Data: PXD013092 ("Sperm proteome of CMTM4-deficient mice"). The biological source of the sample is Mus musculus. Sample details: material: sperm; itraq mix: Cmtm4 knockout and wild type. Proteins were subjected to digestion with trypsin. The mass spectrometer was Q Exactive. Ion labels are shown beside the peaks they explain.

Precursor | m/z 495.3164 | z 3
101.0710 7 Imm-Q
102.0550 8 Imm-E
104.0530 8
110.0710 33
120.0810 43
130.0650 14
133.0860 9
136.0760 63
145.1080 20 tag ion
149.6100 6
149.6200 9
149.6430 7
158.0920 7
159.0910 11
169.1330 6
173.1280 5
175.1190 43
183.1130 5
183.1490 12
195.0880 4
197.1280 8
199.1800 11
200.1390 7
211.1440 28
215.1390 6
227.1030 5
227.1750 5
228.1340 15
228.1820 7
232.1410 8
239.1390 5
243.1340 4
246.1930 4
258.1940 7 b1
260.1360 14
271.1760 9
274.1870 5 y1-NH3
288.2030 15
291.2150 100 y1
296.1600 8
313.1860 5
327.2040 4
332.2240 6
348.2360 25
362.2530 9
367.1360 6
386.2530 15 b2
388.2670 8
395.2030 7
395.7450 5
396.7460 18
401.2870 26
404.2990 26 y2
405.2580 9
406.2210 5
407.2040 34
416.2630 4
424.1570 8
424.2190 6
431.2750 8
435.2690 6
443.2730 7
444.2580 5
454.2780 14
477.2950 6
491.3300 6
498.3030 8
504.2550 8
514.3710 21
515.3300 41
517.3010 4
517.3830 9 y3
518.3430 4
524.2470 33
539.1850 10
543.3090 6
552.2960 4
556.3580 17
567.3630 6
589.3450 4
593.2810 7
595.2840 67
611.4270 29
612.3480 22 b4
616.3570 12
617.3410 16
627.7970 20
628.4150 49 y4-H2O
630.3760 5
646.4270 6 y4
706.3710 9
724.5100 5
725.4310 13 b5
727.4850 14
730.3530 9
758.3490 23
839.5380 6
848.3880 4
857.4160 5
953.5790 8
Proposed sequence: (itraq4)-IQPEILELIK(itraq4), 0.99
Modified residues: an iTRAQ 4-plex tag on the N-terminus and an iTRAQ 4-plex tag on K10
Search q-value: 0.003
Precursor neutral mass: 1482.927 Da
Order not fixed by the main ion series: P3-E4